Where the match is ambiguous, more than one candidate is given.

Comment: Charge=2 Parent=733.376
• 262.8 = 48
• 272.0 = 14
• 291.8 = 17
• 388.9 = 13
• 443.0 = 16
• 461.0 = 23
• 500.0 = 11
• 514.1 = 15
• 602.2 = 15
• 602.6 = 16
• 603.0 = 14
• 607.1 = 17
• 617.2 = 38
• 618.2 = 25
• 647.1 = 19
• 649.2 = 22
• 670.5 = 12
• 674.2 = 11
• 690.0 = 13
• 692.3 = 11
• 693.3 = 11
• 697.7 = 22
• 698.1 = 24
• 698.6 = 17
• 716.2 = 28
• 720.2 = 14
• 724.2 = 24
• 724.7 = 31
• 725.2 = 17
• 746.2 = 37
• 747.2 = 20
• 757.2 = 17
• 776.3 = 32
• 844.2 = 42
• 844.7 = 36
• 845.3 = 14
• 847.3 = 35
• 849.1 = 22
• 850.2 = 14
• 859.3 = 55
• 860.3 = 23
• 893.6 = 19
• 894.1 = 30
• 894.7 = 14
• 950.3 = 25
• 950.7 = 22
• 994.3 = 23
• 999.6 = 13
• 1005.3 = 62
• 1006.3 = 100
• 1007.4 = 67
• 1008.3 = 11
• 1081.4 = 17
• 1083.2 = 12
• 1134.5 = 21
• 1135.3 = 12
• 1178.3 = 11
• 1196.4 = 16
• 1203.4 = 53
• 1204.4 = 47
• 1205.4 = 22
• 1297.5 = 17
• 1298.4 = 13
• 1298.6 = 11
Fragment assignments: {"262.8": "y2", "443.0": "b4-NH3 or y4-H2O", "461.0": "y4", "607.1": "b5", "617.2": "y5", "649.2": "y10 2+", "697.7": "y11 2+", "720.2": "b6", "724.2": "precursor-H2O 2+", "746.2": "y6", "747.2": "y6 isotope", "849.1": "b7", "850.2": "b7 isotope", "859.3": "y7", "860.3": "y7 isotope", "1005.3": "b8", "1006.3": "y8", "1007.4": "y8 isotope", "1134.5": "y9", "1135.3": "y9 isotope", "1203.4": "b10", "1204.4": "b10 isotope", "1297.5": "y10", "1298.4": "y10 isotope"}
Best hit: APYQFIERPTPF (confident)
Monoisotopic mass: 1464.7402 Da
Explained intensity: 51%
Bond coverage: 9 of 11
Neutral mass: 1464.737 Da
Residues the ladder does not order: P9-T10, P11-F12

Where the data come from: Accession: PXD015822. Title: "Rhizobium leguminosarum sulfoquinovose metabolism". Species of origin: Rhizobium cf. leguminosarum. The sample: material: whole cell lysate; treatment: sulfoquinovose. The protein sample was treated with trypsin for digestion. Instrument = LTQ Orbitrap Elite; fragmentation = CID. MS2 resolution: low (0.5 m/z tolerance).